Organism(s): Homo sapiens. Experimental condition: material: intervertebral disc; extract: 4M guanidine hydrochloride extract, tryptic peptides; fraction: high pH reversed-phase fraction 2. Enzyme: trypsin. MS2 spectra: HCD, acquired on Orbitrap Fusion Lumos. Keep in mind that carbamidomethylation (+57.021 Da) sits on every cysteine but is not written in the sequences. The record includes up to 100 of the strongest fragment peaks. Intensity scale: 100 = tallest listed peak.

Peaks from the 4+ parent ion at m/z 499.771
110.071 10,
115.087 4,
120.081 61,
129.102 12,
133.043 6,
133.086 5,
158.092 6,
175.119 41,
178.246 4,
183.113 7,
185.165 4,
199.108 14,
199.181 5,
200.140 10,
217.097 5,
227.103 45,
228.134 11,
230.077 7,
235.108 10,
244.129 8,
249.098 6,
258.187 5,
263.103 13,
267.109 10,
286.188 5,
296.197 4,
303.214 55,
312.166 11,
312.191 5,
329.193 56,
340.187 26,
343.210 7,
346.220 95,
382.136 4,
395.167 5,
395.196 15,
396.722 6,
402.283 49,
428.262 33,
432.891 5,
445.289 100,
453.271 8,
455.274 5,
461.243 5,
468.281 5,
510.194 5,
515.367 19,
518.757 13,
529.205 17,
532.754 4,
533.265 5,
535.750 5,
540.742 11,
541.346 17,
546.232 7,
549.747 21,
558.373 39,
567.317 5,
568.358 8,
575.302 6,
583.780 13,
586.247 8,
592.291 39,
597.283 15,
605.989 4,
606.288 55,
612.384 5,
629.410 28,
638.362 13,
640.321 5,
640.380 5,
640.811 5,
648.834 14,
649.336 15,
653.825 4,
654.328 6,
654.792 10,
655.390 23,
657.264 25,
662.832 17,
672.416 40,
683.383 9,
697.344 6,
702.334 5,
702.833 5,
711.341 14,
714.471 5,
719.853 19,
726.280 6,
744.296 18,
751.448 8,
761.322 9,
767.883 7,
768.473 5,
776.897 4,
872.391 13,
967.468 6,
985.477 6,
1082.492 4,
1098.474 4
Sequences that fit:
- FDEHQSKPEILNLVK[+43.0058]R	fairly confident, 90%
Mods: carbamylation on K15 | Elemental formula: C88H142N26O27 | Monoisotopic mass: 1995.0538 Da | Backbone bonds with an ion: 12 of 15 | Order not shown by the fragments: F1-D2, E3-H4, P8-E9
Assigned peaks: 445.289 = y3 | 346.220 = y2 | 120.081 = F immonium | 329.193 = y2-NH3 | 606.288 = b10^2+ | 227.103 = internal-PE | 175.119 = y1 | 672.416 = y5 | 558.373 = y4 | 428.262 = y3-NH3 | 340.187 = internal-PEI | 657.264 = b5 | 655.390 = y5-NH3 | 549.747 = b9^2+ | 719.853 = b12^2+ | 744.296 = b6 | 529.205 = b4 | 662.832 = b11^2+ | 541.346 = y4-NH3 | 597.283 = b10-H2O^2+ | 199.108 = internal-PE-CO | 711.341 = b12-NH3^2+ | 872.391 = b7 | 263.103 = b2 | 228.134 = internal-LN | 540.742 = b9-H2O^2+ | 267.109 = internal-EH | 110.071 = H immonium | 200.140 = internal-LN-CO | 235.108 = a2 | 453.271 = internal-PEIL | 767.883 = b13-NH3^2+ | 654.328 = b11-H2O^2+ 13C | 249.098 = internal-EH-H2O | 726.280 = b6-H2O | 158.092 = y1-NH3 | 768.473 = y6-NH3 | 567.317 = internal-PEILN | 468.281 = internal-KPEI | 395.167 = internal-EHQ | 510.194 = internal-DEHQ | 653.825 = b11-H2O^2+ | 382.136 = internal-DEH